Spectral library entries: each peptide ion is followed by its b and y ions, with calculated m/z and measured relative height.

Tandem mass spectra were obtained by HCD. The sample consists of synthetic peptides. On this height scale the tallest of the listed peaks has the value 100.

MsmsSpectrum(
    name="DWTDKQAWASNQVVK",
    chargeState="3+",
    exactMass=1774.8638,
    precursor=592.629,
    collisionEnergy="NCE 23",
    msms=[(147.113, 8, "y1+"), (246.181, 6, "y2+"), (302.114, 30, "b2+"), (337.695, 3, "y6++"), (373.214, 2, "y7++"), (403.161, 2, "b3+"), (423.193, 2, "b7++"), (466.253, 7, "y8++"), (516.233, 7, "b8++"), (551.751, 8, "b9++"), (629.849, 6, "y11++"), (674.383, 38, "y6+"), (687.362, 12, "y12++"), (716.318, 2, "b12++"), (737.886, 100, "y13++"), (745.420, 54, "y7+"), (765.852, 3, "b13++"), (774.342, 5, "b6+"), (815.386, 3, "b14++"), (845.379, 28, "b7+"), (931.500, 11, "y8+"), (1002.537, 8, "y9+"), (1031.458, 3, "b8+")]
)

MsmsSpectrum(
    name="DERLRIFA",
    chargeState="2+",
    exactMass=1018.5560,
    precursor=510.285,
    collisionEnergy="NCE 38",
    msms=[(237.123, 23, "y2+"), (245.077, 7, "b2+"), (335.685, 19, "b5++"), (388.250, 19, "y6++"), (392.227, 3, "b6++"), (401.178, 6, "b3+"), (452.772, 100, "y7++"), (465.761, 3, "b7++"), (506.309, 7, "y4+"), (514.262, 2, "b4+"), (619.393, 21, "y5+")]
)

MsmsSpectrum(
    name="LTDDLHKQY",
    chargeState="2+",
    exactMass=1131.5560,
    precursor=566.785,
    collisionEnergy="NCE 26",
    msms=[(182.081, 81, "y1+"), (215.139, 50, "b2+"), (310.140, 29, "y2+"), (438.235, 42, "y3+"), (459.719, 25, "y7++"), (476.248, 100, "b8++"), (510.243, 90, "y8++"), (575.294, 43, "y4+"), (695.336, 44, "b6+"), (803.405, 32, "y6+"), (823.431, 43, "b7+"), (918.432, 93, "y7+"), (951.489, 36, "b8+"), (1019.479, 64, "y8+")]
)

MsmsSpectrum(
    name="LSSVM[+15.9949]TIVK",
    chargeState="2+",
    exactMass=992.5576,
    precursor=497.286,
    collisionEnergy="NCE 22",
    msms=[(147.113, 14, "y1+"), (201.123, 75, "b2+"), (246.181, 8, "y2+"), (288.155, 2, "b3+"), (353.712, 2, "y6++"), (359.265, 1, "y3+"), (387.224, 2, "b4+"), (397.228, 21, "y7++"), (440.744, 13, "y8++"), (460.313, 6, "y4+"), (534.259, 1, "b5+"), (607.348, 21, "y5+"), (706.417, 13, "y6+"), (748.391, 1, "b7+"), (793.449, 100, "y7+"), (847.459, 2, "b8+"), (880.481, 54, "y8+")]
)